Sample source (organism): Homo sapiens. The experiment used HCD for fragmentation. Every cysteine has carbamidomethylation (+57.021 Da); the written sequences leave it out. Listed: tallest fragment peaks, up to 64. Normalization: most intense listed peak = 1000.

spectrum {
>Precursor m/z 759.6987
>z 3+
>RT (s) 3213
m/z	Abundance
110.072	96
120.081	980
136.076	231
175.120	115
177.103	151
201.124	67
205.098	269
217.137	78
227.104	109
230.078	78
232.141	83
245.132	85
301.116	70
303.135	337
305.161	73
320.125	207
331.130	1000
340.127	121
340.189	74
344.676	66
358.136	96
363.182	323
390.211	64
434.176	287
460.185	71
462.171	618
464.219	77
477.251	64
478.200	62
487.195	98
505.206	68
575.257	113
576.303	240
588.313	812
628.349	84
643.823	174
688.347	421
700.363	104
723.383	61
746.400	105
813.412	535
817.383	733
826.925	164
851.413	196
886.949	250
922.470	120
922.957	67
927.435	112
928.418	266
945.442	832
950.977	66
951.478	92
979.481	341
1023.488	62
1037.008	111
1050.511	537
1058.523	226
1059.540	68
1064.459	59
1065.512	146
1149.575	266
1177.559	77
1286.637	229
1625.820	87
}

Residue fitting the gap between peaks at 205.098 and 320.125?
Gap: 115.027 | Match: aspartate (D) | Residue mass: 115.027

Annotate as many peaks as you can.
110.072 [H immonium] | 120.081 [F immonium] | 136.076 [Y immonium] | 175.120 [y1] | 177.103 [a2] | 205.098 [b2] | 227.104 [internal-PE] | 230.078 [internal-GDG] | 232.141 [y2] | 301.116 [internal-DGGA] | 320.125 [b3] | 340.189 [internal-PEI] | 344.676 [y6 2+] | 363.182 [y3] | 477.251 [internal-PEIH] | 487.195 [b6-H2O] | 505.206 [b6] | 643.823 [y11 2+] | 688.347 [y6] | 700.363 [y12 2+] | 813.412 [y14 2+] | 851.413 [y7] | 886.949 [y15 2+] | 922.470 [y16 2+] | 950.977 [y17 2+] | 951.478 [y17 2+ M+1] | 979.481 [y8] | 1023.488 [b19 2+] | 1037.008 [y19 2+] | 1050.511 [y9] | 1065.512 [y20 2+] | 1149.575 [y10] | 1286.637 [y11] | 1625.820 [y14]

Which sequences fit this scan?
FGDGGAFPEIHVAQYPLDMGR
P(correct): 0.99
Lower-ranked matches: none in contention

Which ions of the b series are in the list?
b2, b3, b6 and b19.

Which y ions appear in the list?
y1, y2, y3, y6, y7, y8, y9, y10, y11, y12, y14, y15, y16, y17, y19 and y20.